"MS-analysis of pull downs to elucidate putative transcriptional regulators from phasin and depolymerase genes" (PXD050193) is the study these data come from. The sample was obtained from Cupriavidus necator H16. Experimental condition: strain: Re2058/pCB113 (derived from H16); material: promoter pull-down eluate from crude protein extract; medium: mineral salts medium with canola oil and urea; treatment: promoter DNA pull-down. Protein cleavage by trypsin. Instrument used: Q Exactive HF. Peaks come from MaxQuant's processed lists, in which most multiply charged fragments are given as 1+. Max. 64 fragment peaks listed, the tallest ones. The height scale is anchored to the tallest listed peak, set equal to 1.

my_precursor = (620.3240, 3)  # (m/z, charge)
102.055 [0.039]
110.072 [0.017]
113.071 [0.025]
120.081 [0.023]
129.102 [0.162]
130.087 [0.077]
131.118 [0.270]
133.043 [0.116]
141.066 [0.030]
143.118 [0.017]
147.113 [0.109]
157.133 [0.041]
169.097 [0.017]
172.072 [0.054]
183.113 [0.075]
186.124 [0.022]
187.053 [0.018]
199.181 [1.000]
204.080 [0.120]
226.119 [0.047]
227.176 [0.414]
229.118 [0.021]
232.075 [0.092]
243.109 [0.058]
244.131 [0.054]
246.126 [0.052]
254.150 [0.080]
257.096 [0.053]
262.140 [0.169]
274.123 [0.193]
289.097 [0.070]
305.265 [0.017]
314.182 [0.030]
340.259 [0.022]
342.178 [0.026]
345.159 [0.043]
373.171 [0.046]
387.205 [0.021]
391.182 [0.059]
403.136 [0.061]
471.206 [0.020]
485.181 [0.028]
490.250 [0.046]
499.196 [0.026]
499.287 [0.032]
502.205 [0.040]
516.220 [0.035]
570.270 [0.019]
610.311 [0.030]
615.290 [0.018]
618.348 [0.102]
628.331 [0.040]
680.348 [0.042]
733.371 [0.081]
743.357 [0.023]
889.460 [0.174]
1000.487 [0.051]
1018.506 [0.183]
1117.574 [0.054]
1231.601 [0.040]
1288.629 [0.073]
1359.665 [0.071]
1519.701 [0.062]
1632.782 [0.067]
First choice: IILC(+57.02)AGNVEGVDKVEDK, 0.99
Modified residues: carbamidomethylation on C4
Formula: C79H135N21O28S
Calculated monoisotopic mass: 1857.9506 Da
Protein: Potassium binding protein Kbp (lysM, Q0KCT9)
Location: 87-103
Order not shown by the fragments: G10-V11
Fragment assignments: {"102.055": "Imm-E", "129.102": "y1-H2O", "130.087": "y1-NH3", "133.043": "Imm-C(cam)", "147.113": "y1", "172.072": "int GN", "199.181": "a2", "204.080": "int C(+57.02)A-CO", "227.176": "b2", "229.118": "int VE", "232.075": "int C(+57.02)A", "243.109": "int AGN", "244.131": "y2-H2O", "246.126": "int LC(+57.02)-CO", "262.140": "y2", "274.123": "int LC(+57.02)", "289.097": "int C(+57.02)AG", "340.259": "b3", "342.178": "int AGNV", "345.159": "int LC(+57.02)A", "373.171": "y3-H2O", "387.205": "int ILC(+57.02)", "391.182": "y3", "403.136": "int C(+57.02)AGN", "490.250": "y4", "618.348": "y5", "680.348": "y13++", "733.371": "y6", "889.460": "y8", "1000.487": "y9-H2O", "1018.506": "y9", "1117.574": "y10", "1231.601": "y11", "1288.629": "y12", "1359.665": "y13", "1519.701": "y14", "1632.782": "y15"}